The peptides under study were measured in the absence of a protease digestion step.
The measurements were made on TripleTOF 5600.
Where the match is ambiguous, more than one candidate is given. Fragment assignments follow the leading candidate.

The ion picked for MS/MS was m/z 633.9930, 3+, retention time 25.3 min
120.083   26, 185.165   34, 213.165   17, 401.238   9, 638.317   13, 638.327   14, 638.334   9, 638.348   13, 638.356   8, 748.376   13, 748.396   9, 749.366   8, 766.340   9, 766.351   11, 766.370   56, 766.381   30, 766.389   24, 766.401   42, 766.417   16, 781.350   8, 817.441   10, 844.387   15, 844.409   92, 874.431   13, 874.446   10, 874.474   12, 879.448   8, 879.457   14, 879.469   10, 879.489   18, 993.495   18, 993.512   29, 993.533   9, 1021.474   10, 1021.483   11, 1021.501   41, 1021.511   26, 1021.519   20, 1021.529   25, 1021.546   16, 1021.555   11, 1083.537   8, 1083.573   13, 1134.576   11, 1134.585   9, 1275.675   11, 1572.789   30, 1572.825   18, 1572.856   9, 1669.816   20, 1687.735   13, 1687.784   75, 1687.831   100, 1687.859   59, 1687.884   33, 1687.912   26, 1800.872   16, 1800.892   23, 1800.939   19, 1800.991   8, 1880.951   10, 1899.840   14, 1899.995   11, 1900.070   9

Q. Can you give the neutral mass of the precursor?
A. 1898.957 Da, calculated as (m/z − 1.00728) × 3.

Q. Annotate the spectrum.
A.
  638.327 y6
  766.381 y7
  879.469 y8
  1083.573 y10
  1572.789 y14
  1687.831 y15
  844.409 y15++
  1800.892 y16
  874.446 b8
  1021.511 b9
  1134.585 b10
  817.441 b15++
  748.376 y7-H2O
  749.366 y7-NH3
  1669.816 y15-H2O
  185.165 a2
  993.512 a9
  120.083 F immonium

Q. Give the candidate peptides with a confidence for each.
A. {"VIDGRFEGFIQTRGGTF": 0.99}

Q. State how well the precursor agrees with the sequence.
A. The calculated m/z is 633.9952, so the error is -3.5 ppm.

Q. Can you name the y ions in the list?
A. y6, y7, y8, y10, y14, y15 and y16.